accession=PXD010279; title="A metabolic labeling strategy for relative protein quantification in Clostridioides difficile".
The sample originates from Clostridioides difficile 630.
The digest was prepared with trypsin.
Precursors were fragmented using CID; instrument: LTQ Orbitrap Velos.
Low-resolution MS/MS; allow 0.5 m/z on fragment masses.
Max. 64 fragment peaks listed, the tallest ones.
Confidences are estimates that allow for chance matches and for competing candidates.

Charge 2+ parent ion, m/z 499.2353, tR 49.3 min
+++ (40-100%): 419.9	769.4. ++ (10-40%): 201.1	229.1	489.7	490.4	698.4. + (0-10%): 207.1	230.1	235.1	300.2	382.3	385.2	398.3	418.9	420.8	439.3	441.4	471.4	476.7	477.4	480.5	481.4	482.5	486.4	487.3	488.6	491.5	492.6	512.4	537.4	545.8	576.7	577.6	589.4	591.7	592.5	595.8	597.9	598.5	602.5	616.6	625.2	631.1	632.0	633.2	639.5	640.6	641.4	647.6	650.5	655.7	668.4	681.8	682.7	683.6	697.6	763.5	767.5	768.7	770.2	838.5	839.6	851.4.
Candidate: DIAGESMFK
Posterior probability: 99%
Modifications: none | Matched intensity: 34% | Backbone bonds with an ion: 4 of 8 | Taxon: Clostridioides difficile | Residues whose order the peaks leave open: D1-I2, G4-E5, S6-F8
Fragment matches: 201.1 a2, 229.1 b2, 300.2 b3, 486.4 b5, 490.4 parent-H2O^2, 512.4 y4, 698.4 y6, 769.4 y7, 851.4 b8